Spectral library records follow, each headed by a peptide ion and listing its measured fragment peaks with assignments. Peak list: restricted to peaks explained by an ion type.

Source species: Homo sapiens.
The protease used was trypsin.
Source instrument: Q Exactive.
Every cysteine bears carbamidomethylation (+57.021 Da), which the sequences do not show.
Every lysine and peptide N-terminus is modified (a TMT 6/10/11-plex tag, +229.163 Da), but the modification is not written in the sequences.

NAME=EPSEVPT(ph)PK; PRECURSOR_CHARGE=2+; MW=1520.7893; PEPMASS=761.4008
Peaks
mz[473.328]=100.0 y2
mz[230.170]=77.8 tag ion
mz[672.339]=68.6 b4
mz[359.212]=59.7 b1
mz[331.217]=35.7 a1
mz[771.406]=35.4 b5
mz[653.417]=23.8 y4-H3PO4
mz[712.412]=21.1 parent-H3PO4++
mz[644.344]=19.8 a4
mz[376.275]=17.8 y1
mz[743.411]=16.1 a5
mz[314.134]=15.1 internal PSE
mz[951.495]=12.8 b7-H3PO4
mz[296.124]=7.9 internal PSE-H2O
mz[413.202]=7.8 internal PSEV
mz[543.297]=7.3 b3
mz[556.364]=7.0 y3-H3PO4
mz[1065.611]=6.4 y8-H3PO4
mz[654.327]=5.5 b4-H2O
mz[185.091]=4.5 internal PS
mz[515.303]=4.2 a3
mz[167.081]=3.6 internal PS-H2O
Probability: 0.99